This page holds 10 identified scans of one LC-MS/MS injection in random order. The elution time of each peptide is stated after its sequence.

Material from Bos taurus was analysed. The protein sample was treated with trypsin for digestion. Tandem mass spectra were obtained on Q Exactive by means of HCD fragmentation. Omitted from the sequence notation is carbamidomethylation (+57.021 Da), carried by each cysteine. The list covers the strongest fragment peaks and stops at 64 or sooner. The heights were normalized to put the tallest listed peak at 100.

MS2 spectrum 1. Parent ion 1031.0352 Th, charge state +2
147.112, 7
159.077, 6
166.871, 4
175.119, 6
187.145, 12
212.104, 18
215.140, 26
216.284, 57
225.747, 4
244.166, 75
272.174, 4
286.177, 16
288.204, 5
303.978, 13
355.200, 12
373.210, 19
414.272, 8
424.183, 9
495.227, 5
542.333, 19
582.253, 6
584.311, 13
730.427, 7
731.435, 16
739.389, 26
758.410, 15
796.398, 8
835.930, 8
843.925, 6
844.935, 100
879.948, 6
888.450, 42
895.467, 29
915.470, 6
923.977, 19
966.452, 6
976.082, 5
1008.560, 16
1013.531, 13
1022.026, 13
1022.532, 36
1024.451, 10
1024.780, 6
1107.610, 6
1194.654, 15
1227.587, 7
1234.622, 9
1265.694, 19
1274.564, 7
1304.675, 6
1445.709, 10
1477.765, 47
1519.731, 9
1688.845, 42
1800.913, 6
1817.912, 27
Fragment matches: 147.112 -> y1; 244.166 -> y2; 414.272 -> y4; 542.333 -> y5; 758.410 -> y7; 895.467 -> y8; 1008.560 -> y9; 1107.610 -> y10; 1194.654 -> y11; 1265.694 -> y12; 1477.765 -> y14; 739.389 -> y14++; 1688.845 -> y16; 844.935 -> y16++; 888.450 -> y17++; 923.977 -> y18++; 215.140 -> b2; 286.177 -> b3; 373.210 -> b4; 584.311 -> b6; 796.398 -> b8; 1519.731 -> b15; 1817.912 -> b18; 835.930 -> y16-H2O++; 879.948 -> y17-NH3++; 915.470 -> y18-NH3++; 355.200 -> b4-H2O; 187.145 -> a2; 1022.026 -> precursor-H2O++; 1022.532 -> precursor-NH3++; 159.077 -> int AS; 212.104 -> int PN; 424.183 -> int PNPD; 582.253 -> int PNPDAS
Matches:
1) TLASPNPDASVLHTDQGLPK: 99%
tR = 58.5 min

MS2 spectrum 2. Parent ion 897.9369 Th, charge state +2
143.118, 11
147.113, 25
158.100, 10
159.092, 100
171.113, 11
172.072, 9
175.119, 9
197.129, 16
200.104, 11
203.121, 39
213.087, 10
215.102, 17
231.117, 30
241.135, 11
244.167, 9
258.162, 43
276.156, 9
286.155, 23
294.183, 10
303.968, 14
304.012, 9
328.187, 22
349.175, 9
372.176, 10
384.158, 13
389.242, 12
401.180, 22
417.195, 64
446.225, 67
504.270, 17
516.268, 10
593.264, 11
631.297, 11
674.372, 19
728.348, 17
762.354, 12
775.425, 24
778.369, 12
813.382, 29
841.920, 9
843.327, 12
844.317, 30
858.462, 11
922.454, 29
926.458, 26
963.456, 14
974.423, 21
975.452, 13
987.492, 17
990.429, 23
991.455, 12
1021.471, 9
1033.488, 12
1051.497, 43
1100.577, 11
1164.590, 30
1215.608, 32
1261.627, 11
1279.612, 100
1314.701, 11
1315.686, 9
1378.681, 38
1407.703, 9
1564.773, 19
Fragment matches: 147.113 -> y1; 276.156 -> y2; 389.242 -> y3; 504.270 -> y4; 674.372 -> y6; 775.425 -> y7; 922.454 -> y8; 1051.497 -> y9; 1164.590 -> y10; 1279.612 -> y11; 1378.681 -> y12; 1564.773 -> y13; 231.117 -> b2; 417.195 -> b3; 516.268 -> b4; 631.297 -> b5; 858.462 -> y8-CH4SO; 1033.488 -> y9-H2O; 1215.608 -> y11-CH4SO; 203.121 -> a2; 143.118 -> int GL-CO; 171.113 -> int GL; 215.102 -> int VD; 258.162 -> int VW-CO; 286.155 -> int VW; 328.187 -> int VDL; 401.180 -> int WVD; 159.092 -> immonium W
Matches:
1) MVWVDLEM(+15.99)TGLDIEK: 99%
tR = 97.5 min

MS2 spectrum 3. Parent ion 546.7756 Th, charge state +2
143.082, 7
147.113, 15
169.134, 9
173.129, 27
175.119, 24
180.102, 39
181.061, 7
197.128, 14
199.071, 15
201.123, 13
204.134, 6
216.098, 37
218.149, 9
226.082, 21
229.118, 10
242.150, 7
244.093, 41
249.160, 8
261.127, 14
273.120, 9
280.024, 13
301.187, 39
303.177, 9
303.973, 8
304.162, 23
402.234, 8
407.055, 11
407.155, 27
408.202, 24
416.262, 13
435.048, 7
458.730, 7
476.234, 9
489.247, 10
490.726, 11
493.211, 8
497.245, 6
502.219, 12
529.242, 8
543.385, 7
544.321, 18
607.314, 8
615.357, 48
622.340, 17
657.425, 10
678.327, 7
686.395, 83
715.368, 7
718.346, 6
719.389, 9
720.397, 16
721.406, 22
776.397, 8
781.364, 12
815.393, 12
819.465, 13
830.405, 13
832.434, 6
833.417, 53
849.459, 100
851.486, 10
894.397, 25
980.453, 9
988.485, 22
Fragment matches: 175.119 -> y1; 303.177 -> y2; 416.262 -> y3; 544.321 -> y4; 615.357 -> y5; 686.395 -> y6; 849.459 -> y7; 244.093 -> b2; 407.155 -> b3; 832.434 -> y7-NH3; 226.082 -> b2-H2O; 216.098 -> a2
Matches:
1) NEYAAQLQR: 99%
tR = 29.7 min

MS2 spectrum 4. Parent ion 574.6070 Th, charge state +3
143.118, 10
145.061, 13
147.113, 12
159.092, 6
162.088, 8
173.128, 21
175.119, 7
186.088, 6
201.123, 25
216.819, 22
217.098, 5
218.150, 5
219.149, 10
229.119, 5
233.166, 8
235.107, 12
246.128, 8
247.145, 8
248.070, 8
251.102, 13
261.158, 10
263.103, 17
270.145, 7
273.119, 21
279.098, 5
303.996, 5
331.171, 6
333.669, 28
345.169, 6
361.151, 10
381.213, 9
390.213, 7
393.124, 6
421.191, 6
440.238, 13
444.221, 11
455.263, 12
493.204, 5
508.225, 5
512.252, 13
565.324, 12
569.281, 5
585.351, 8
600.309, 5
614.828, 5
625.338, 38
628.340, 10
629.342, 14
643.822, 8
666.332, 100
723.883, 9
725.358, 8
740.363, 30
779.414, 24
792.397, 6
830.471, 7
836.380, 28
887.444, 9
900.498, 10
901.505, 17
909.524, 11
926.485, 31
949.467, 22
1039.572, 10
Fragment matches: 175.119 -> y1; 440.238 -> y4; 569.281 -> y5; 666.332 -> y6; 333.669 -> y6++; 779.414 -> y7; 390.213 -> y7++; 926.485 -> y8; 1039.572 -> y9; 600.309 -> y10++; 643.822 -> y11++; 725.358 -> y12++; 145.061 -> b2; 273.119 -> b3; 381.213 -> y7-H2O++; 421.191 -> int CIF; 508.225 -> int SCIF
Matches:
1) SGQYSCIFLPEHAGR: 99%
tR = 61.7 min

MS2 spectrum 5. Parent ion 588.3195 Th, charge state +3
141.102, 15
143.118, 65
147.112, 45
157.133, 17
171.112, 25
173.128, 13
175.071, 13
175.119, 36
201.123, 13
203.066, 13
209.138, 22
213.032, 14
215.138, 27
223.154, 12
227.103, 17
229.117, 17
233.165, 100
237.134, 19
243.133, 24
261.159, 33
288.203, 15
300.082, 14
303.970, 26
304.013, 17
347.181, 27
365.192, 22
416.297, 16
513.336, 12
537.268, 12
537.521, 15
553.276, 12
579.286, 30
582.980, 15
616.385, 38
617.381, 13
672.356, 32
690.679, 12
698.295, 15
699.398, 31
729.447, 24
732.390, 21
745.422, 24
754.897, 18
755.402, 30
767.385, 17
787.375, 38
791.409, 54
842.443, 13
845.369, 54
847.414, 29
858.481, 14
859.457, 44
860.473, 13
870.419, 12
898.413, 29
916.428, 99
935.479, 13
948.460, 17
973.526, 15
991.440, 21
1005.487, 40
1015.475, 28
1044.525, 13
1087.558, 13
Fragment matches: 147.112 -> y1; 416.297 -> y3; 616.385 -> y5; 745.422 -> y6; 859.457 -> y7; 1087.558 -> y9; 237.134 -> b2; 365.192 -> b3; 791.409 -> b7; 842.443 -> y7-NH3; 754.897 -> y13-H2O++; 755.402 -> y13-NH3++; 347.181 -> b3-H2O; 209.138 -> a2
Matches:
1) HVQPTLDLNEAELRK: 99%
tR = 52.4 min

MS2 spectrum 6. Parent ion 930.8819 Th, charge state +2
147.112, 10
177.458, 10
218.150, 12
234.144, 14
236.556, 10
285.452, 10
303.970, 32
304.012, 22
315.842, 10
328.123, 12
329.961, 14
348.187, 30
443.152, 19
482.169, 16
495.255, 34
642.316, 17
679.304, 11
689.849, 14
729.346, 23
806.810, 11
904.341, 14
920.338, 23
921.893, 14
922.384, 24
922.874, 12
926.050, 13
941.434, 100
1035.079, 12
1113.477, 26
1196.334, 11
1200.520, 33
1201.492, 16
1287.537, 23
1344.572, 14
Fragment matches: 147.112 -> y1; 234.144 -> y2; 348.187 -> y3; 495.255 -> y4; 642.316 -> y5; 729.346 -> y6; 941.434 -> y8; 1113.477 -> y10; 1200.520 -> y11; 1287.537 -> y12; 1344.572 -> y13; 920.338 -> b12; 328.123 -> b5-H2O; 443.152 -> b6-NH3; 921.893 -> precursor-H2O++; 922.384 -> precursor-NH3++
Matches:
1) SGSGGNGGSSGDPDSFFNSK: 99%
tR = 48.5 min

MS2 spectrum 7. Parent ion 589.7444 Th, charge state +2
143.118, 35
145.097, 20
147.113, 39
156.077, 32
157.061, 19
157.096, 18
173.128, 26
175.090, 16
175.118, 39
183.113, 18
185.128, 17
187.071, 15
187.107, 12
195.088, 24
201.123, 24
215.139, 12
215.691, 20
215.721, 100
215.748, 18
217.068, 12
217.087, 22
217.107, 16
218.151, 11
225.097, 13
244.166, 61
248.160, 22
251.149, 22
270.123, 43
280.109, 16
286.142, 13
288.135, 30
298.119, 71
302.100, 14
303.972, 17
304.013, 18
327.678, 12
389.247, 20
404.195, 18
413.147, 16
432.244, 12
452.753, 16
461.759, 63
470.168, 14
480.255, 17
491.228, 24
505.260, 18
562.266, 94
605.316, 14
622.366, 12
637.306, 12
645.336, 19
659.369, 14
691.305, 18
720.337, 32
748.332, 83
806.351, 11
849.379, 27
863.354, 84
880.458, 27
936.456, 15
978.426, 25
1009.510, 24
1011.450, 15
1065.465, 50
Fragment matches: 147.113 -> y1; 244.166 -> y2; 404.195 -> y3; 491.228 -> y4; 562.266 -> y5; 691.305 -> y6; 748.332 -> y7; 863.354 -> y8; 298.119 -> b2-H2O; 413.147 -> b3-H2O; 470.168 -> b4-H2O; 288.135 -> a2; 302.100 -> int DGE
Matches:
1) EWDGEASCPK: 99%
tR = 26.1 min

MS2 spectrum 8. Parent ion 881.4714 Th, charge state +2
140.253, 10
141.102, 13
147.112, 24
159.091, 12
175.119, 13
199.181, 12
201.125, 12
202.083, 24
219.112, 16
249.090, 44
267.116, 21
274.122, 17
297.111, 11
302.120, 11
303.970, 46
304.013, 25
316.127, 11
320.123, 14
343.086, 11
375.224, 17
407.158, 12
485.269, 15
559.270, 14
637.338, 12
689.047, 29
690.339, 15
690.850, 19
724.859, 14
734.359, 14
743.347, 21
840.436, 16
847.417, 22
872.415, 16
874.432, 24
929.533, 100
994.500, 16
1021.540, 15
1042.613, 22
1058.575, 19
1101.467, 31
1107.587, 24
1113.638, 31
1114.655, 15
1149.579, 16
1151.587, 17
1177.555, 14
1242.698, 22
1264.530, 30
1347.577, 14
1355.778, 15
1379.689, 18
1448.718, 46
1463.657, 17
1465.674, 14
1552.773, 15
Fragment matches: 147.112 -> y1; 929.533 -> y9; 1042.613 -> y10; 1113.638 -> y11; 1242.698 -> y12; 1355.778 -> y13; 249.090 -> b2; 320.123 -> b3; 407.158 -> b4; 302.120 -> b3-H2O
Matches:
1) M(+15.99)TASLEALPVGTVLTDK: 98%
tR = 85.8 min

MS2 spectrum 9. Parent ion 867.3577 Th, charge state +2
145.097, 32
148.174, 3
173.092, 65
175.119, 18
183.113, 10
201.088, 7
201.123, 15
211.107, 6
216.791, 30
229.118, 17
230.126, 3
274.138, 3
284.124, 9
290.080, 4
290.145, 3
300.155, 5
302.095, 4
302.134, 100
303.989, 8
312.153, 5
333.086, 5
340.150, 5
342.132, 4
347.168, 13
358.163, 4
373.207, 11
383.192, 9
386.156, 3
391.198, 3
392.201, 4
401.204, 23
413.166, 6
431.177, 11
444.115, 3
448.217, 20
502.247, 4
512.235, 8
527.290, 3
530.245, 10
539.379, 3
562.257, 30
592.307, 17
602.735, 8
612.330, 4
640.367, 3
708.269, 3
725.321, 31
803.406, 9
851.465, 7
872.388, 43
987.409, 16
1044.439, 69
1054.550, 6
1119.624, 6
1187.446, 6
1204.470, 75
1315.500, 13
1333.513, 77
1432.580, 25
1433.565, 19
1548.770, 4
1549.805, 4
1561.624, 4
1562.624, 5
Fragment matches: 175.119 -> y1; 290.145 -> y2; 347.168 -> y3; 448.217 -> y4; 562.257 -> y5; 725.321 -> y6; 872.388 -> y7; 987.409 -> y8; 1044.439 -> y9; 1204.470 -> y10; 602.735 -> y10++; 1333.513 -> y11; 1432.580 -> y12; 1561.624 -> y13; 173.092 -> b2; 302.134 -> b3; 401.204 -> b4; 530.245 -> b5; 1187.446 -> y10-NH3; 1315.500 -> y11-H2O; 284.124 -> b3-H2O; 383.192 -> b4-H2O; 512.235 -> b5-H2O; 145.097 -> a2; 274.138 -> a3; 373.207 -> a4; 502.247 -> a5; 201.088 -> int AE; 201.123 -> int EV-CO; 211.107 -> int EV-H2O; 229.118 -> int EV; 290.080 -> int EC; 300.155 -> int AEV; 333.086 -> int CGD; 340.150 -> int EVE-H2O; 358.163 -> int EVE; 1562.624 -> y13 isotope
Matches:
1) TAEVECGDFYNTGDR: 99%
tR = 44.0 min

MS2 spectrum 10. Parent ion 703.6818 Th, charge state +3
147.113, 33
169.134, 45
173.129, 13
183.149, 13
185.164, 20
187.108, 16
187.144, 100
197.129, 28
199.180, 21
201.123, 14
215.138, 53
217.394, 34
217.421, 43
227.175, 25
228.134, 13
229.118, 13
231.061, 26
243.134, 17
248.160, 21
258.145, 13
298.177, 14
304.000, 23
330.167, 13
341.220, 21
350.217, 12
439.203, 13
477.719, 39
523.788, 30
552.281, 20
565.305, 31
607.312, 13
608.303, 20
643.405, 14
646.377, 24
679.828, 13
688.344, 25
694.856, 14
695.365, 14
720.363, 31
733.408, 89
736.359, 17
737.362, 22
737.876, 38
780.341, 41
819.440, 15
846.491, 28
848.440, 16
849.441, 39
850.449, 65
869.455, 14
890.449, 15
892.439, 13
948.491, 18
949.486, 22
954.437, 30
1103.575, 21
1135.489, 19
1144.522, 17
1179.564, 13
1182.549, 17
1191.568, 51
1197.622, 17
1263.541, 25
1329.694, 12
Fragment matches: 147.113 -> y1; 248.160 -> y2; 646.377 -> y6; 733.408 -> y7; 846.491 -> y8; 1329.694 -> y12; 231.061 -> b2; 780.341 -> b7; 439.203 -> b8++; 1135.489 -> b10; 1263.541 -> b11; 608.303 -> y11-NH3++; 258.145 -> int ISG; 350.217 -> int IHV
Matches:
1) DDAEIHVPEEQISGDLITK: 99%
tR = 72.9 min